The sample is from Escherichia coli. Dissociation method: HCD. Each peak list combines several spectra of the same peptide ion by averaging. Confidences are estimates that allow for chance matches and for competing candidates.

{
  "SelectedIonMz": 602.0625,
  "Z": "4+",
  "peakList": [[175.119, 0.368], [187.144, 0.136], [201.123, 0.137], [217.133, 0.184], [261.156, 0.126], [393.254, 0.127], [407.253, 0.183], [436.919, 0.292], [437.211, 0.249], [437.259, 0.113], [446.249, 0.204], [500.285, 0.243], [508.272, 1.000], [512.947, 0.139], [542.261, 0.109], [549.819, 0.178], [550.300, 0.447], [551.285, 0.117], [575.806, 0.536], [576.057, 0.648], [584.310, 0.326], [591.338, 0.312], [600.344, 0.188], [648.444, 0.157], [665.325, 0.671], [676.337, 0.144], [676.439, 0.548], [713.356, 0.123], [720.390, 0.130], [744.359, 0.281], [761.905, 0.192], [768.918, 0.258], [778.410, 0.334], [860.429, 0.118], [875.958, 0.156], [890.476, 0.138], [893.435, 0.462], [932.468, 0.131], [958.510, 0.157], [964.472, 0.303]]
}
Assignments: y1 +R = 175.12, y3 +FD = 437.21, y4 +I = 550.30, y5 +D = 665.33, y6 +I = 778.41, y7 +D = 893.44, y8 +A = 964.47, y13^2+ = 744.36, y14^3+ +H = 542.26
Peptide matches:
1) (cam)-IGMPLLVHGEVTHADIDIFDR - 40%
2) IGMPLLVH(cam)GEVTHADIDIFDR - 30%
3) IGM(cam)PLLVHGEVTHADIDIFDR - 25%
Same sequence; the site is what is uncertain.
Protein: Dihydroorotase (pyrC, P05020)
Residues: 133-153